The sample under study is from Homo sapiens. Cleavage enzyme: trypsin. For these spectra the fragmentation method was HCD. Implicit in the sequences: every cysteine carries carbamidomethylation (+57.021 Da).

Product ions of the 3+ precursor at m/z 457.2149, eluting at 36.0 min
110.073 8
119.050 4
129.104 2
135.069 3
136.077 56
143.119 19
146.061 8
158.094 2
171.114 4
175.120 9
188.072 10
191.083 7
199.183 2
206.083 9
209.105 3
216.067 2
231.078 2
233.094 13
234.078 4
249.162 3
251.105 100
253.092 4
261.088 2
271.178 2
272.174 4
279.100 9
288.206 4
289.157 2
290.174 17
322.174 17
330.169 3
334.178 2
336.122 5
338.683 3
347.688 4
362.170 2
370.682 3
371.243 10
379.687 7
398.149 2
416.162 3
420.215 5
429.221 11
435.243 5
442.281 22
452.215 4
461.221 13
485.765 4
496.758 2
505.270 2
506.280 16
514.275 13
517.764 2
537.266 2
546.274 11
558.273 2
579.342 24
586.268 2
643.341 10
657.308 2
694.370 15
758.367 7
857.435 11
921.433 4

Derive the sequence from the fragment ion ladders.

The precursor m/z of 457.2149 at charge 3+ translates to a neutral mass of 1368.623 Da.

y series, C-terminal end first, starting from the mass of water plus a proton (19.018):
y1 175.120: +156.102 = R
y2 288.206: +113.086 = L/I
y3 435.243: +147.037 = M(+15.99)
y4 506.280: +71.037 = A
y5 643.341: +137.061 = H
y6 758.367: +115.026 = D
y7 921.433: +163.066 = Y
Gap from the last y ion to MH+: 448.20 = a stretch of undetermined residues

Beginning at a proton (1.007), read the b ions from the N-terminus:
b2 279.100: +278.093 = perhaps D + Y, or F + M, or M + M(+15.99) (order unknown)
b3 336.122: +57.022 = G

Between the cleavages of b 336.122 and y 921.433, by the precursor mass: 113.08 = L/I

Sequence with mass gaps: <gap 278.093>GLYDHAM[Oxidation]LR. L = Leu or Ile.

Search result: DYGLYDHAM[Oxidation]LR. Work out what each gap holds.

278.093: DY, 278.090 by calculation
Its calculated mass is 1368.613 Da, and the precursor gives 1368.623.

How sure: 99%
Fragment annotation:
m/z 110.073: immonium H
m/z 136.077: immonium Y
m/z 143.119: int GL-CO
m/z 158.094: y1-NH3
m/z 171.114: int GL
m/z 175.120: y1
m/z 209.105: int HA
m/z 251.105: a2
m/z 261.088: b2-H2O
m/z 271.178: y2-NH3
m/z 279.100: b2
m/z 288.206: y2
m/z 290.174: y5-CH4SO 2+
m/z 322.174: y5 2+
m/z 334.178: int YGL
m/z 336.122: b3
m/z 347.688: y6-CH4SO 2+
m/z 370.682: y6-H2O 2+
m/z 371.243: y3-CH4SO
m/z 379.687: y6 2+
m/z 416.162: int YDH
m/z 429.221: y7-CH4SO 2+
m/z 435.243: y3
m/z 442.281: y4-CH4SO
m/z 452.215: y7-H2O 2+
m/z 461.221: y7 2+
m/z 485.765: y8-CH4SO 2+
m/z 506.280: y4
m/z 514.275: y9-CH4SO 2+
m/z 517.764: y8 2+
m/z 537.266: y9-H2O 2+
m/z 546.274: y9 2+
m/z 579.342: y5-CH4SO
m/z 643.341: y5
m/z 694.370: y6-CH4SO
m/z 758.367: y6
m/z 857.435: y7-CH4SO
m/z 921.433: y7